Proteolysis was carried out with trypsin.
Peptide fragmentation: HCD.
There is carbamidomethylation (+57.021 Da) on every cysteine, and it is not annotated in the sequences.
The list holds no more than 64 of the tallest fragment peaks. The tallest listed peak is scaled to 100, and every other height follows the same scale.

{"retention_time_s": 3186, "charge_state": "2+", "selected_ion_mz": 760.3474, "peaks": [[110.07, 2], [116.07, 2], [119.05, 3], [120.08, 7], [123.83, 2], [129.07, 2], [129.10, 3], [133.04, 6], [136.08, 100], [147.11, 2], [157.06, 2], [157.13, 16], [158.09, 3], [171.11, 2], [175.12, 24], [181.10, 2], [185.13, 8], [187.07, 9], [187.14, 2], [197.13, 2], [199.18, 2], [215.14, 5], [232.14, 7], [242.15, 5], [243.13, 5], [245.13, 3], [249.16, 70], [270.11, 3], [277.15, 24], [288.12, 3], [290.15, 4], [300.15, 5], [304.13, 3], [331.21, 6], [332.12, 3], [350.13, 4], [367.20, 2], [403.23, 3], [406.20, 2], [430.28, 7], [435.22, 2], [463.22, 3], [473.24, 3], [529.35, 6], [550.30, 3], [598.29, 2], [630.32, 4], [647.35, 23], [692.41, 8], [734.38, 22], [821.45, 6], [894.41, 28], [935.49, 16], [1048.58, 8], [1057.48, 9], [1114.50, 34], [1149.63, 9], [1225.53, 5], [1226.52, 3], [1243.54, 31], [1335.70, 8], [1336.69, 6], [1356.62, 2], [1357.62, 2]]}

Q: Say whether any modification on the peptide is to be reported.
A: The answer is no.

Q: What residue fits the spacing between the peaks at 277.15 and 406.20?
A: The distance between the peaks is 129.05, which fits the residue mass of glutamate (E), 129.04.

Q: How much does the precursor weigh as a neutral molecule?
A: With 1.00728 as the proton mass, (m/z − 1.00728) × 2 = 1518.680 Da.

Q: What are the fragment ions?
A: y1+ (175.12); y2+ (290.15); y3+ (403.23); y4+ (550.30); y5+ (647.35); y6+ (734.38); y7+ (894.41); y8+ (1057.48); y9+ (1114.50); y10+ (1243.54); y11+ (1356.62); b2+ (277.15); b3+ (406.20); b4+ (463.22); y1-NH3+ (158.09); y5-NH3+ (630.32); y10-H2O+ (1225.53); y10-NH3+ (1226.52); a2+ (249.16); a4+ (435.22); internal EG (187.07); internal LE-CO (215.14); internal LE (243.13); internal PF (245.13); internal LEG (300.15); internal EGY-H2O (332.12); internal EGY (350.13); internal PFLD (473.24); immonium F (120.08); immonium C(cam) (133.04); immonium Y (136.08); y11+ M+1 (1357.62)

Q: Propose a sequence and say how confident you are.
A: YLEGYCSPFLDR - near certain, 99%
Apparently also in the isolation window: ALGETLNEYVVVGR (2+, m/z 760.41): b2+ (185.13); y2+ (232.14); b3+ (242.15); y3+ (331.21); y4+ (430.28); y5+ (529.35); y6+ (692.41); y7+ (821.45); y8+ (935.49); y9+ (1048.58); y10+ (1149.63)